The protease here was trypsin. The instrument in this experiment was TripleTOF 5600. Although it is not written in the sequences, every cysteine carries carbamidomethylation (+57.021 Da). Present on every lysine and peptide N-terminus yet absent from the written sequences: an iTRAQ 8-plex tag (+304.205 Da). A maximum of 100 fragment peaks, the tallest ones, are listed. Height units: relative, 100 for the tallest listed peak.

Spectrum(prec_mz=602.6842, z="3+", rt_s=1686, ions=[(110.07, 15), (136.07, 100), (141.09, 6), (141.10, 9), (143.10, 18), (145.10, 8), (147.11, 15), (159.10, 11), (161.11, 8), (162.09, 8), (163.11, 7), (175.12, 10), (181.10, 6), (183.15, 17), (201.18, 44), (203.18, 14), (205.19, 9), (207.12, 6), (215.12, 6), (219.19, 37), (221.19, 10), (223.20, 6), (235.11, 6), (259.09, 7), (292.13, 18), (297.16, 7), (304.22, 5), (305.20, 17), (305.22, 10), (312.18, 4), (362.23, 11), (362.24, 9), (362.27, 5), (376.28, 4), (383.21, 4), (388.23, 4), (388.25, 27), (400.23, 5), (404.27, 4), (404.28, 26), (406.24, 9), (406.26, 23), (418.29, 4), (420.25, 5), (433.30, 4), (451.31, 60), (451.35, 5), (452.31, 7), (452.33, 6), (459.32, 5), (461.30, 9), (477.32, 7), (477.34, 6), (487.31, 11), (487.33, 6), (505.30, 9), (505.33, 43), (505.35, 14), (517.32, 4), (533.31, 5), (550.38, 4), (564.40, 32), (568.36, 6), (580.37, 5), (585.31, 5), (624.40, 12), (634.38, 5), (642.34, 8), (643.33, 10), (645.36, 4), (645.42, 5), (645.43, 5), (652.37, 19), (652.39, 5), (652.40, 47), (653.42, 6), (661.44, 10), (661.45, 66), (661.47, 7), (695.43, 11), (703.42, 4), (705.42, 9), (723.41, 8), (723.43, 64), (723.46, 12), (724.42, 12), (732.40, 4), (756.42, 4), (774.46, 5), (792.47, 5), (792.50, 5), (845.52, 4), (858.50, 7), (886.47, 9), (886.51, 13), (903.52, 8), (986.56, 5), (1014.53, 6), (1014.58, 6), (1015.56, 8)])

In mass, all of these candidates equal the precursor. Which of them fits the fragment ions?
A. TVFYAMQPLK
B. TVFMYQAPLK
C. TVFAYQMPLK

The answer is C, TVFAYQMPLK.

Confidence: confident
Explained peaks: imm Y = 136.07; y3 = 661.45; b4 = 723.43; y1 = 451.31; b3 = 652.40; b2 = 505.33; y2 = 564.40; b1 = 406.26; int. YQ = 292.13; b5 = 886.51; a3 = 624.40; b2-H2O = 487.31; b4-H2O = 705.42; y5-NH3 = 903.52; a5 = 858.50; a2 = 477.34; int. AY = 235.11; b3-H2O = 634.38; y4 = 792.50; y4-NH3(2+) = 388.23; y1-H2O = 433.30